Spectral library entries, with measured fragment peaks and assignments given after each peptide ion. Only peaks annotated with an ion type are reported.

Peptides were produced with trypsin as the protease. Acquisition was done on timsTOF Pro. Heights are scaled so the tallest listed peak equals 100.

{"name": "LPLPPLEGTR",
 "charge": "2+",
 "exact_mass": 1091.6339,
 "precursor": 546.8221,
 "mz": [316.155,333.189,421.276,437.235,444.213,462.227,498.251,575.313,595.304,672.363,751.401,752.392,769.416,864.479,882.500,979.549],
 "intensity": [1,6,3,1,2,4,1,12,2,57,1,15,100,4,17,6],
 "label": ["y3-NH3","y3","b4","internal-PPLE","y4-H2O","y4","internal-PLEGT","y5","internal-PPLEGT","y6","y7-H2O","y7-NH3","y7","y8-H2O","y8","y9"]}
Est. probability: 99%

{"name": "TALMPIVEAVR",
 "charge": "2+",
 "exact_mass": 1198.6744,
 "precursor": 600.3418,
 "mz": [286.175,310.209,328.198,345.221,392.236,474.264,510.289,573.332,609.358,686.420,766.445,783.468,897.491,914.510,1027.592],
 "intensity": [3,2,2,3,3,5,5,15,4,19,6,100,1,20,9],
 "label": ["b3","internal-PIV","y3-NH3","y3","y7 2+","y4","internal-PIVEA","y5","internal-PIVEAV","y6","y7-NH3","y7","y8-NH3","y8","y9"]}
Est. probability: 99%

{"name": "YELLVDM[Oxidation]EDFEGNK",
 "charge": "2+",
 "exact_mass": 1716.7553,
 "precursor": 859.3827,
 "mz": [265.113,293.111,318.174,326.240,356.217,406.195,447.218,491.285,507.138,519.276,590.351,594.286,618.346,709.314,838.356,880.410,985.377,1036.413,1100.414,1124.470,1135.489,1181.476,1199.481,1312.568,1425.657,1717.756],
 "intensity": [17,47,11,4,4,61,15,8,4,49,8,16,15,18,27,5,10,17,100,7,7,9,89,35,9,61],
 "label": ["a2","b2","y3","internal-LLV","internal-ELL","b3","y4","a4","internal-DM[Oxidation]ED","b4","a5","y5","b5","y6","y7","b7","y8","y9-CH4SO","y9","b9","y10-CH4SO","y10-H2O","y10","y11","y12","parent"]}
Est. probability: 99%

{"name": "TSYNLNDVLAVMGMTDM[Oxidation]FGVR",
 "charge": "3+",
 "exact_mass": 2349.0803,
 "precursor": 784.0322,
 "mz": [342.173,421.193,478.226,478.273,506.219,561.312,579.273,625.309,740.334,808.344,841.382,890.390,907.416,965.447,972.426,1011.430,1020.496,1029.445,1073.521,1074.517,1091.536,1096.491,1160.485,1190.598,1259.556,1330.611],
 "intensity": [6,9,8,10,5,11,20,11,21,37,53,20,43,28,12,5,16,100,8,8,69,12,47,18,10,8],
 "label": ["internal-NLN","y7 2+","internal-SYNL","y4","y9-H2O 2+","y5-CH4SO","b5","y5","y6","b7","y7","b8-NH3","b8","y9-CH4SO","y8","y9-H2O","b9","y9","b10-H2O","b10-NH3","b10","y10-CH4SO","y10","b11","y11","y12"]}
Est. probability: 99%